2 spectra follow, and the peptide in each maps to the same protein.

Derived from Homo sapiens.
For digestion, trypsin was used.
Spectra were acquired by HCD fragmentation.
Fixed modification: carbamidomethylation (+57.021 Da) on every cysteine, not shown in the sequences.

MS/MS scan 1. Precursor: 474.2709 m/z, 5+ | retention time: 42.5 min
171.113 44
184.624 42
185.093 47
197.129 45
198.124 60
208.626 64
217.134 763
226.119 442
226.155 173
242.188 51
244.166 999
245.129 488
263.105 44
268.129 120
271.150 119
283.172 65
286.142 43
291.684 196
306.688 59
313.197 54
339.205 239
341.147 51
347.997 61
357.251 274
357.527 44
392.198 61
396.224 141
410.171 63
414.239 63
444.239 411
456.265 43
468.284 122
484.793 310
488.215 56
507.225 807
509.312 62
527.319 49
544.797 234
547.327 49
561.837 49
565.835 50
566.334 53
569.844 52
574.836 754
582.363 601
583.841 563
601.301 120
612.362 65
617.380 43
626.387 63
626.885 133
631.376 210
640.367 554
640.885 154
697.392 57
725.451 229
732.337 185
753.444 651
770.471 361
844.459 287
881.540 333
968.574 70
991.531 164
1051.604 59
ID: GRVMPVLKSPTIPFFDPQIPK
Match confidence: 99%
Peak assignments: internal-SP 185.09, internal-PV 197.13, internal-PQ-CO 198.12, internal-PF-CO 217.13, internal-PQ 226.12, y2-H2O 226.16, internal-LK 242.19, y2 244.17, internal-PF 245.13, internal-FD 263.11, internal-SPT-H2O 268.13, b5^2 271.15, y5-NH3^2 283.17, internal-SPT 286.14, y5^2 291.68, b3 313.20, internal-PQI 339.21, internal-DPQ 341.15, y3 357.25, internal-PFF 392.20, internal-FFD 410.17, internal-KSPT 414.24, b4 444.24, y4-NH3 468.28, b9^2 484.79, internal-FDPQ 488.22, internal-PFFD 507.23, y9^2 544.80, b11-H2O^2 574.84, y5 582.36, b11^2 583.84, b12-H2O^2 631.38, b6 640.37, y6 697.39, a7 725.45, internal-PFFDPQ 732.34, b7 753.44, y7 844.46, b8 881.54, b9 968.57, y8 991.53

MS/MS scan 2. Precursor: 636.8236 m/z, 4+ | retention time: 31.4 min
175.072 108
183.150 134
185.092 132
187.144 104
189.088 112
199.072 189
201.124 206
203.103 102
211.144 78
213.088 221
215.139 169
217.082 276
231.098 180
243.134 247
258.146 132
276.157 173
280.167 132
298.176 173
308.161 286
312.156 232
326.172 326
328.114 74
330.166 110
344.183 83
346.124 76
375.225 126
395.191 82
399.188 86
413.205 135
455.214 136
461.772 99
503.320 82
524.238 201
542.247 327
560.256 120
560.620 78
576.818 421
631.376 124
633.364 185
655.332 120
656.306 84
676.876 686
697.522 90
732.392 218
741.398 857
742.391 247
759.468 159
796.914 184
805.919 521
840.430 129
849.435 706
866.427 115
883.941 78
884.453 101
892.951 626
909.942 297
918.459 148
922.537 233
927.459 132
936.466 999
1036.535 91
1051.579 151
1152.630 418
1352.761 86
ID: ETIESLSSSEESITEYKQKVEK
Match confidence: 99%
Peak assignments: internal-SS 175.07, internal-TI-CO 187.14, internal-ES-CO 189.09, internal-ES-H2O 199.07, internal-SL 201.12, a2 203.10, b2-H2O 213.09, internal-TI 215.14, internal-ES 217.08, b2 231.10, internal-IE 243.13, y2-H2O 258.15, y2 276.16, internal-IES-H2O 312.16, b3-H2O 326.17, internal-SEE-H2O 328.11, internal-IES 330.17, b3 344.18, internal-SEE 346.12, y3 375.23, b4-H2O 455.21, y7^2 461.77, y4 503.32, b5-H2O 542.25, b5 560.26, y9^2 576.82, y5 631.38, y10^2 633.36, b6-H2O 655.33, y11^2 676.88, y12-H2O^2 732.39, y12^2 741.40, y6 759.47, y13-H2O^2 796.91, y13^2 805.92, y14-H2O^2 840.43, y14^2 849.44, y15-H2O^2 883.94, y15^2 892.95, y7 922.54, y16-H2O^2 927.46, y16^2 936.47, y18^2 1036.54, y8 1051.58, y9 1152.63

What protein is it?
Beta-casein (CSN2, P05814).

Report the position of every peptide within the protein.
ETIESLSSSEESITEYKQKVEK (17-38), GRVMPVLKSPTIPFFDPQIPK (112-132).

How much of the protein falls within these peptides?
19% of the sequence (43 out of 226 residues).